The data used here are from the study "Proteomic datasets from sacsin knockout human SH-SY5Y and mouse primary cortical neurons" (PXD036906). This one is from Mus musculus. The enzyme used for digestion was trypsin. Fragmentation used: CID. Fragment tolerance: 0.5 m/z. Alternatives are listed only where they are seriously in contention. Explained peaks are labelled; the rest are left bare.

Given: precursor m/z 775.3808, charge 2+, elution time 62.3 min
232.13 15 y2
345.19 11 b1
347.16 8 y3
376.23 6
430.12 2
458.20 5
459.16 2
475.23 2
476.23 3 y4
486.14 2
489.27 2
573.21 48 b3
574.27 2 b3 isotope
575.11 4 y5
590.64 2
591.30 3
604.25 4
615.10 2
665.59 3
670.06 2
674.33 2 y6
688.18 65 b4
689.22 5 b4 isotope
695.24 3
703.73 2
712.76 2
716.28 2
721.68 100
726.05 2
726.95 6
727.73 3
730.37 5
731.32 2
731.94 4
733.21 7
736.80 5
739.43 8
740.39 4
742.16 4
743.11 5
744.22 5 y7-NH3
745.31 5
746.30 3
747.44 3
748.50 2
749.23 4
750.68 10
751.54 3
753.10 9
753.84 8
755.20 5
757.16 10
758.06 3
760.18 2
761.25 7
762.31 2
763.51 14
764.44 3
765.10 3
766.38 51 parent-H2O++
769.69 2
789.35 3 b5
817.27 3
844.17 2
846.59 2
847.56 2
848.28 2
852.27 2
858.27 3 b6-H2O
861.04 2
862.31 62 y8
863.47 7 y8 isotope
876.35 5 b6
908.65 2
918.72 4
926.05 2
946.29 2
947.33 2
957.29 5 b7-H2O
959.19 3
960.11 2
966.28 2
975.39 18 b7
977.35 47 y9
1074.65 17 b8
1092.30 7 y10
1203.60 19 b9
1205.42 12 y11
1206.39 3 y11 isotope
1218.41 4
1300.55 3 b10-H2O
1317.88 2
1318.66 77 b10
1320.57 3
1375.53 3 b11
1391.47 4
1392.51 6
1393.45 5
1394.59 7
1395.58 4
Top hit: [+229.1629]-DLDDTSVVEDGR
Reliability: confident, 99%
Close rivals: none close
Modifications: a TMT 6/10/11-plex tag on the N-terminus
Molecular formula: C60[13C]4H105N16[15N]O27
Mass error: +0.0 ppm
Intensity explained: 58%
Cleavages seen: 11 of 11
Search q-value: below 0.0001
Source protein: Plexin-D1 (Plxnd1, Q3UH93)
Protein positions: 1622-1633
Species: Mus musculus
Observed mass: 1548.747 Da
Order not shown by the fragments: none